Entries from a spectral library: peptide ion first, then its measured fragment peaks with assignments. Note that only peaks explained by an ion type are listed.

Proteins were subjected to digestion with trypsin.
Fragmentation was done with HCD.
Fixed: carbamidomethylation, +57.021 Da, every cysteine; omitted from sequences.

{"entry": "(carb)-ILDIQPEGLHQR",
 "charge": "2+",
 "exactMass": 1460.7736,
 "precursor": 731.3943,
 "mzs": [129.102, 157.097, 175.119, 201.123, 229.118, 242.150, 270.181, 303.177, 342.202, 357.177, 385.208, 418.722, 440.236, 470.261, 470.297, 473.746, 474.239, 498.292, 539.293, 596.806, 610.341, 653.349, 662.326, 739.383, 818.425, 819.412, 836.436, 946.483, 947.470, 964.494, 1077.578, 1175.577, 1192.604, 1305.688],
 "intensities": [1270, 2136, 291, 399, 524, 520, 816, 355, 1360, 264, 3284, 552, 415, 269, 268, 425, 494, 656, 173, 113, 869, 464, 127, 335, 197, 263, 10000, 368, 763, 3118, 1031, 213, 1465, 547],
 "label": ["a1", "b1", "y1", "int(LD-CO)", "int(LD)", "int(IQ)", "b2", "y2", "int(LDI)", "int(DIQ)", "b3", "y7++", "y3", "int(LDIQ)", "a4", "y8-H2O++", "y8-NH3++", "b4", "y9++", "y10++", "y5", "y11++", "int(PEGLHQ)", "y6", "y7-H2O", "y7-NH3", "y7", "y8-H2O", "y8-NH3", "y8", "y9", "y10-NH3", "y10", "y11"]}
Probability: 85%